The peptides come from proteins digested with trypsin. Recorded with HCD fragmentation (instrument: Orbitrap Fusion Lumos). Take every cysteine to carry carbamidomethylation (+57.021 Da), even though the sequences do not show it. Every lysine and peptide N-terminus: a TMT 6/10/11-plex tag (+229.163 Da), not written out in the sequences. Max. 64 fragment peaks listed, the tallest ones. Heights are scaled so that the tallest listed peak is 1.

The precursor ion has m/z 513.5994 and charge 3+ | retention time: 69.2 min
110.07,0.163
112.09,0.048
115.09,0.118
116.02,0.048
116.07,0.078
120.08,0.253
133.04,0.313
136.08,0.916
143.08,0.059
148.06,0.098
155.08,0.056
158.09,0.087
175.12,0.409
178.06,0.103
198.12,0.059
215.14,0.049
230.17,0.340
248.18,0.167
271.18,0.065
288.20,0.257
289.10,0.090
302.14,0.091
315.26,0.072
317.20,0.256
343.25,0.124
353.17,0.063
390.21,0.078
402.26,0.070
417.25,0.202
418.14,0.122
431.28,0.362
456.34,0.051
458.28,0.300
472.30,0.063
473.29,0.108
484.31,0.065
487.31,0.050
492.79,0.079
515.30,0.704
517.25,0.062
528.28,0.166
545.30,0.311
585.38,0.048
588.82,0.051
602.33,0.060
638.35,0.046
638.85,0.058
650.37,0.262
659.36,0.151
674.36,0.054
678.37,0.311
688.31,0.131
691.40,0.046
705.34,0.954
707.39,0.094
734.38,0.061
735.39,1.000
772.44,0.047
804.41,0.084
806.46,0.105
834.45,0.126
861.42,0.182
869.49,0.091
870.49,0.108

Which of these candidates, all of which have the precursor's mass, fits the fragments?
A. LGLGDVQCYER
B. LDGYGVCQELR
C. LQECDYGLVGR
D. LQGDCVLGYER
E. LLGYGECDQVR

Best fit: B
Number of matched b and y ions: 2 for A, 14 for B, 3 for C, 2 for D and 4 for E.

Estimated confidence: 99%
Fragment matches:
| m/z | ion |
|---|---|
| 175.12 | y1 |
| 288.20 | y2 |
| 417.25 | y3 |
| 545.30 | y4 |
| 705.34 | y5 |
| 353.17 | y5^2+ |
| 804.41 | y6 |
| 861.42 | y7 |
| 343.25 | b1 |
| 458.28 | b2 |
| 515.30 | b3 |
| 678.37 | b4 |
| 735.39 | b5 |
| 834.45 | b6 |
| 158.09 | y1-NH3 |
| 271.18 | y2-NH3 |
| 528.28 | y4-NH3 |
| 688.31 | y5-NH3 |
| 315.26 | a1 |
| 487.31 | a3 |
| 650.37 | a4 |
| 707.39 | a5 |
| 806.46 | a6 |
| 289.10 | internal-CQ |
| 418.14 | internal-CQE |
| 112.09 | imm. R-NH3 |
| 133.04 | imm. C(cam) |
| 136.08 | imm. Y |
| 230.17 | intact tag |